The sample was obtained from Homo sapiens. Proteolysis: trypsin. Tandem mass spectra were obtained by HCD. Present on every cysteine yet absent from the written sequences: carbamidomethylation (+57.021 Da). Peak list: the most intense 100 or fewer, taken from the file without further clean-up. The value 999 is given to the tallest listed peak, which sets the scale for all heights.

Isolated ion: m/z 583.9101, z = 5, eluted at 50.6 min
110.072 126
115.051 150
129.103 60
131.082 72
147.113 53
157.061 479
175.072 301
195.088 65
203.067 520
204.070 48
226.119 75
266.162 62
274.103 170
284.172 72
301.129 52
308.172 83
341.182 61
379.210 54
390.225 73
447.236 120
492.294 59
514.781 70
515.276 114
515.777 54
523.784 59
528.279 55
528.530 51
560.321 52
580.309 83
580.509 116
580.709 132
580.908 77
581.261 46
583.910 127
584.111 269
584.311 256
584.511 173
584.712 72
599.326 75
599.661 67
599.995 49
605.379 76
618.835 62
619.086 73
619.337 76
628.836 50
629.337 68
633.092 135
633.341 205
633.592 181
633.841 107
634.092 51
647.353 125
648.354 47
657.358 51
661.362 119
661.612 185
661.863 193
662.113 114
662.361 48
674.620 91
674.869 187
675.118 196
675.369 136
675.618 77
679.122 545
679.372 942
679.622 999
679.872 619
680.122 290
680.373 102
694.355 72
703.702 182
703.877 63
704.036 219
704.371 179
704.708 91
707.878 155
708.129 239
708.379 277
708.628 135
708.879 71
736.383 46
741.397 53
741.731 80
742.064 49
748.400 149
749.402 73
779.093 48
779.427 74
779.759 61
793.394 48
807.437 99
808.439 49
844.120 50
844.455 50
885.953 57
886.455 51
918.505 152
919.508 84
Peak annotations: 147.113 [y1 +K], 284.172 [y2 +H], 447.236 [y3 +Y], 560.321 [y4 +L], 647.353 [y5 +S], 748.400 [y6 +T], 918.505 [y8 +GI], 523.784 [y9++ +Q], 793.394 [y13++], 885.953 [y15++ +GK], 703.702 [y18+++ +PQL], 741.397 [y19+++ +L], 779.093 [y20+++ +I], 203.067 [b2 +SD], 274.103 [b3 +A], 694.355 [b7], 807.437 [b8 +L], 129.103 [y1-H2O], 266.162 [y2-H2O], 629.337 [y5-H2O], 514.781 [y9-H2O++], 515.276 [y9-NH3++], 175.072 [a2], 580.309 [prec-H2O^5], 580.509 [prec-NH3^5], 583.910 [prec^5], 308.172 [internal-LGH], 379.210 [internal-ALGH], 110.072 [H immonium], 204.070 [b2 13C], 515.777 [y9-NH3++ 13C], 580.709 [prec-NH3^5 13C], 580.908 [prec-NH3^5 13C2], 584.111 [prec^5 13C], 584.311 [prec^5 13C2], 584.511 [prec^5 13C3], 648.354 [y5 13C], 704.036 [y18+++ 13C], 704.371 [y18+++ 13C2], 704.708 [y18+++ 13C3], 741.731 [y19+++ 13C], 742.064 [y19+++ 13C2], 749.402 [y6 13C], 779.427 [y20+++ 13C], 779.759 [y20+++ 13C2], 808.439 [b8 13C], 886.455 [y15++ 13C], 919.508 [y8 13C]
Match: SDALGHILPQLGKDWTHQGITSLYHK
Chance of being right: 99%
Not ruled out: none close
Formula: C132H203N37O38
Monoisotopic mass: 2914.5090 Da
Precursor neutral mass: 2914.514 Da